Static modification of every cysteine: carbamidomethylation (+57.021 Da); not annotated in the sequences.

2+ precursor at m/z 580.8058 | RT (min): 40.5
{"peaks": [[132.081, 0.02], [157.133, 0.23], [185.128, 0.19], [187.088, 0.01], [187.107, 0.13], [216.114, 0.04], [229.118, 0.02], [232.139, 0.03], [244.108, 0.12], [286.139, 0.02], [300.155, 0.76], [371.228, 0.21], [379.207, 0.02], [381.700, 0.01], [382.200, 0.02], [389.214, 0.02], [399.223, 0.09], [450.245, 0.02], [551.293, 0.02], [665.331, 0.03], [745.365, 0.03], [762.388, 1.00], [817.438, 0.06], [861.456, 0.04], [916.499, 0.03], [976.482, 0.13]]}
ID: ALDVPNTAFGR
How sure: 99%
Could also be: none close
Modifications: none; Chemical formula: C51H81N15O16; Calculated mass: 1159.5986 Da; Precursor error: -1.3 ppm; Intensity explained: 86%; Bonds covered: 8 of 10; Protein match: Melanoma inhibitory activity protein 2 (MIA2, Q96PC5); Protein's organism: Homo sapiens; Order not fixed by the main ion series: A1-L2, G10-R11
Peak assignments: 157.133: a2+ | 185.128: b2+ | 229.118: internal-LD | 232.139: y2+ | 300.155: b3+ | 371.228: a4+ | 379.207: y3+ | 381.700: y7++ | 399.223: b4+ | 450.245: y4+ | 551.293: y5+ | 665.331: y6+ | 745.365: y7-NH3+ | 762.388: y7+ | 861.456: y8+ | 976.482: y9+

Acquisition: The sample was prepared from Homo sapiens. Fragmentation type: HCD.